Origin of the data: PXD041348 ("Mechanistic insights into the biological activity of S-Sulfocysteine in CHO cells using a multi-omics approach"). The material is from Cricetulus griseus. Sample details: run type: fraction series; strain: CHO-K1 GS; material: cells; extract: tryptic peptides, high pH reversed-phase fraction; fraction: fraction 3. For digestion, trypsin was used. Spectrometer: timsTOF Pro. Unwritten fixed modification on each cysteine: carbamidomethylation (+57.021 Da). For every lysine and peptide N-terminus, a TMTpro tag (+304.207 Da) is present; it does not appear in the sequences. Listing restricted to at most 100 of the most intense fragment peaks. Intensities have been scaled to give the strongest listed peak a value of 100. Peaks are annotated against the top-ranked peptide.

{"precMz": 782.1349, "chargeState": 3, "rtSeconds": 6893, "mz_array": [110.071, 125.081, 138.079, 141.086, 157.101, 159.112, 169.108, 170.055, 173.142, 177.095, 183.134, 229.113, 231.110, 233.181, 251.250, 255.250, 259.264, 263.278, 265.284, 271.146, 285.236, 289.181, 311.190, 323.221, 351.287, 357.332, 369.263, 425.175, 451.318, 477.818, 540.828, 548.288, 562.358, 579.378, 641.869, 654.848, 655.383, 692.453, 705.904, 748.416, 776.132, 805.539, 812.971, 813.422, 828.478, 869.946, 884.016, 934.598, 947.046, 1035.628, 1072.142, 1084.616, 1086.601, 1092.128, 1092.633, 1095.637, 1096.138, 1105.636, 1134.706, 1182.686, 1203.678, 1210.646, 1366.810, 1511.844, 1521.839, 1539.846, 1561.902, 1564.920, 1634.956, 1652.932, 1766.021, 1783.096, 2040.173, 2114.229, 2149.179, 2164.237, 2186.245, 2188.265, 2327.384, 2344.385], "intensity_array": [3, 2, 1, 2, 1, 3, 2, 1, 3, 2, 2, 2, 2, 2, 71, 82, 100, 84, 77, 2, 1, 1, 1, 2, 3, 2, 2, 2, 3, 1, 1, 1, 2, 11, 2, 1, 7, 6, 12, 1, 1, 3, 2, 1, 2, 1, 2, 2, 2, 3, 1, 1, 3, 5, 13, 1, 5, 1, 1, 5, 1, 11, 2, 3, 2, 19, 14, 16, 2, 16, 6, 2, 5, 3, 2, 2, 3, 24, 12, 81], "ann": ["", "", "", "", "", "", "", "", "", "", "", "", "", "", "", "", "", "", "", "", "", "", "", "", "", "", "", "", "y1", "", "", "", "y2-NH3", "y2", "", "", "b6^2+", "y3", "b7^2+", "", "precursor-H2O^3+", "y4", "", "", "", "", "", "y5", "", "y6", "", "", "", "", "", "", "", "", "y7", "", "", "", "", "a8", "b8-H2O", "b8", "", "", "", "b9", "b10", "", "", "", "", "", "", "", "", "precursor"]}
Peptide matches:
  SKEQEVTELLQK (0.90)
Modified residues: only the fixed ones | Intensity explained: 22% | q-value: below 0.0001 | Neutral mass: 2343.383 Da | Order not shown by the fragments: S1-E5